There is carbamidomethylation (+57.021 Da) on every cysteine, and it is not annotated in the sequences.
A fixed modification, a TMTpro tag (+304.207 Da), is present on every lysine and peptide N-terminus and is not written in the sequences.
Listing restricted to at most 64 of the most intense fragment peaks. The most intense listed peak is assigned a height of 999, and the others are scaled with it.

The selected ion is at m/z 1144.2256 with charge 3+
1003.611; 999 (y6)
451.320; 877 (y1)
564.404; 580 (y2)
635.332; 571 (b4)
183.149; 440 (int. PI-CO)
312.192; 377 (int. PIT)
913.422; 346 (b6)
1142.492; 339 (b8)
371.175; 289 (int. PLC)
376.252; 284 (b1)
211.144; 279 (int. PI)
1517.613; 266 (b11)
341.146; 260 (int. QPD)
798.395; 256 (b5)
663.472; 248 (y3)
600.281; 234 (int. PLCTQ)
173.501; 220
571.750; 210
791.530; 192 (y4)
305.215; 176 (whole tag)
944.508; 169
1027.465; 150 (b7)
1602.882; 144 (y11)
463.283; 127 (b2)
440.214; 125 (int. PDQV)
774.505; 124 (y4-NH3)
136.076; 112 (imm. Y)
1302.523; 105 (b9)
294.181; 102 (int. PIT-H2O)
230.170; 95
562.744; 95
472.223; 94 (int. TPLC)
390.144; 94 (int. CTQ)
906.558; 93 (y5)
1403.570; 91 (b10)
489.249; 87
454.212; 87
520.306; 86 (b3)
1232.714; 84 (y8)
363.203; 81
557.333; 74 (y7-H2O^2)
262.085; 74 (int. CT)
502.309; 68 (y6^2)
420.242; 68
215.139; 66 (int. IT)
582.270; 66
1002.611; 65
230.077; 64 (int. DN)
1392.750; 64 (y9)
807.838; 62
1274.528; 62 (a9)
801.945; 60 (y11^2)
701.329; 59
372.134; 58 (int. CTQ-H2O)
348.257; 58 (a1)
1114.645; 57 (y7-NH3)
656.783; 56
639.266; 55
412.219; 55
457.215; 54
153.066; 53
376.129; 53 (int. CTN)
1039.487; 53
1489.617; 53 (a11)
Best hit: ASGDYDNDCTNPITPLCTQPDQVIK
Certainty: very strong, 99%
Also possible: nothing close
Monoisotopic mass: 3429.6678 Da
Backbone bonds with an ion: 20 of 24
Source protein: WD repeat-containing protein 48 (Wdr48, A6I3Y0)
Residues the ladder does not order: P12-T14, P15-L16, T18-Q19

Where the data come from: Organism of origin: Rattus norvegicus. Recorded for this sample: material: whole brain. The proteins were cleaved with trypsin. Which instrument and fragmentation? Orbitrap Fusion and HCD.